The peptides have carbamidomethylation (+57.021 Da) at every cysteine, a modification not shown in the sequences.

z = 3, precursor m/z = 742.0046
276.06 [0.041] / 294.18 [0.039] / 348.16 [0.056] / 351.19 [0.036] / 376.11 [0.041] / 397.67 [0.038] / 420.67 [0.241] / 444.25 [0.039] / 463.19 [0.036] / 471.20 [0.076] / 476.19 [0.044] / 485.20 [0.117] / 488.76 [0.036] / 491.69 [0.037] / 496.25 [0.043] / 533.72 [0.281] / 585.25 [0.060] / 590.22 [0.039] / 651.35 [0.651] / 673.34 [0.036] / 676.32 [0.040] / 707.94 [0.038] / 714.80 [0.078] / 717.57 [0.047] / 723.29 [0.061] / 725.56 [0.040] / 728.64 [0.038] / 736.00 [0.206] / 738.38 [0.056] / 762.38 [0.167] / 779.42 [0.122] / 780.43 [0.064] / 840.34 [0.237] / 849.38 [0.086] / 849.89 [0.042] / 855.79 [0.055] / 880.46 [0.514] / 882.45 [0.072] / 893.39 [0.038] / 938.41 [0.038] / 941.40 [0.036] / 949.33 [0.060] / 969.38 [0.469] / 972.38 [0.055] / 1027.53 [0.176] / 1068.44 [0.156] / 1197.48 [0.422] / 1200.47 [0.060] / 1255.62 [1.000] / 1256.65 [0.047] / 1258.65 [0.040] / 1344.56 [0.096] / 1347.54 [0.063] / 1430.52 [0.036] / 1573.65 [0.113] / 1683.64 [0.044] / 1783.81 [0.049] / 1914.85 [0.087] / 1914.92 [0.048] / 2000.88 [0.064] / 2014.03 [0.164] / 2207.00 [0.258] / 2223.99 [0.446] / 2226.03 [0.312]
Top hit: RGHNEMDEPMFTQPLMYK [confident]
Modified residues: none; Chemical formula: C96H146N26O29S3; Calculated mass: 2222.9911 Da; Mass error: +0.4 ppm; Explained intensity: 66%; Backbone bonds with an ion: 10 of 17; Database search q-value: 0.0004; Protein's organism: Mus musculus
Fragment annotation:
276.06 [0.041] (unassigned) / 294.18 [0.039] (unassigned) / 348.16 [0.056] (unassigned) / 351.19 [0.036] (b3) / 376.11 [0.041] (unassigned) / 397.67 [0.038] (unassigned) / 420.67 [0.241] (b7++) / 444.25 [0.039] (unassigned) / 463.19 [0.036] (unassigned) / 471.20 [0.076] (unassigned) / 476.19 [0.044] (b8-H2O++) / 485.20 [0.117] (b8++) / 488.76 [0.036] (unassigned) / 491.69 [0.037] (unassigned) / 496.25 [0.043] (unassigned) / 533.72 [0.281] (b9++) / 585.25 [0.060] (unassigned) / 590.22 [0.039] (unassigned) / 651.35 [0.651] (y5) / 673.34 [0.036] (unassigned) / 676.32 [0.040] (unassigned) / 707.94 [0.038] (unassigned) / 714.80 [0.078] (unassigned) / 717.57 [0.047] (unassigned) / 723.29 [0.061] (b12++) / 725.56 [0.040] (unassigned) / 728.64 [0.038] (unassigned) / 736.00 [0.206] (precursor-H2O+++) / 738.38 [0.056] (unassigned) / 762.38 [0.167] (y6-NH3) / 779.42 [0.122] (y6) / 780.43 [0.064] (unassigned) / 840.34 [0.237] (b7) / 849.38 [0.086] (unassigned) / 849.89 [0.042] (unassigned) / 855.79 [0.055] (unassigned) / 880.46 [0.514] (y7) / 882.45 [0.072] (unassigned) / 893.39 [0.038] (unassigned) / 938.41 [0.038] (unassigned) / 941.40 [0.036] (unassigned) / 949.33 [0.060] (unassigned) / 969.38 [0.469] (b8) / 972.38 [0.055] (unassigned) / 1027.53 [0.176] (y8) / 1068.44 [0.156] (unassigned) / 1197.48 [0.422] (b10) / 1200.47 [0.060] (unassigned) / 1255.62 [1.000] (y10) / 1256.65 [0.047] (unassigned) / 1258.65 [0.040] (unassigned) / 1344.56 [0.096] (b11) / 1347.54 [0.063] (unassigned) / 1430.52 [0.036] (unassigned) / 1573.65 [0.113] (b13) / 1683.64 [0.044] (unassigned) / 1783.81 [0.049] (b15) / 1914.85 [0.087] (b16) / 1914.92 [0.048] (unassigned) / 2000.88 [0.064] (unassigned) / 2014.03 [0.164] (unassigned) / 2207.00 [0.258] (unassigned) / 2223.99 [0.446] (precursor) / 2226.03 [0.312] (unassigned)

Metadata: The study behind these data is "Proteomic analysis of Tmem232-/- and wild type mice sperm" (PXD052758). Organism: Mus musculus. Sample conditions: material: sperm from caudal epididymis; time: 8 weeks old; multiplexed genotypes: Tmem232 knockout and wild type. Protein cleavage by trypsin. Run on timsTOF Pro. Fragment m/z values are singly charged equivalents where a charge could be assigned, and as recorded otherwise.